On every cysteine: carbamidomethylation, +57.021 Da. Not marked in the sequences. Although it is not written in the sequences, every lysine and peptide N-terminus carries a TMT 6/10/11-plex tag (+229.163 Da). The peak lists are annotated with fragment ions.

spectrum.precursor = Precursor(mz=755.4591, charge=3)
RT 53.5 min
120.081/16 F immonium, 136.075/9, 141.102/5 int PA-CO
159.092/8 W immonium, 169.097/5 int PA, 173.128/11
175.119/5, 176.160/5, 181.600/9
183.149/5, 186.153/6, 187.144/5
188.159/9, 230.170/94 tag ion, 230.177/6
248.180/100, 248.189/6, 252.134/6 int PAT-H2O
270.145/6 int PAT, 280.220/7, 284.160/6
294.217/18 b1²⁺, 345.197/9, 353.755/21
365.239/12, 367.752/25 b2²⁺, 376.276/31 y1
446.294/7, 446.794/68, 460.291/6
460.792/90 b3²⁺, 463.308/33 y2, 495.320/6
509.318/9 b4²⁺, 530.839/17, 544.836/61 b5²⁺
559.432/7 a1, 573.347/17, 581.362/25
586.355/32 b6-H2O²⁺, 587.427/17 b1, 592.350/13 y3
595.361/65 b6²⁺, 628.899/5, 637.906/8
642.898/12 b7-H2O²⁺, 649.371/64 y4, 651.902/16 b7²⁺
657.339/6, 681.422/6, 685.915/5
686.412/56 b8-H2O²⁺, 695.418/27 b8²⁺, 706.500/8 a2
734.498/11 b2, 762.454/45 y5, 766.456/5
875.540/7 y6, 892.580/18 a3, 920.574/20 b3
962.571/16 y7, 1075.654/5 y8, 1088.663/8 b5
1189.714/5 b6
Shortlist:
1. KFWPATLSILGESK, probability 0.99
Calculated mass: 2263.3549 Da
Explained intensity: 68%
From protein: Alsin (Als2, P0C5Y8)
Measured neutral mass: 2263.355 Da

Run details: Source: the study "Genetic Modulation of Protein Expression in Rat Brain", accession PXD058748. Biological source: Rattus norvegicus. Recorded for this sample: material: whole brain. The protein sample was treated with trypsin for digestion. Which instrument and fragmentation? Orbitrap Fusion and HCD.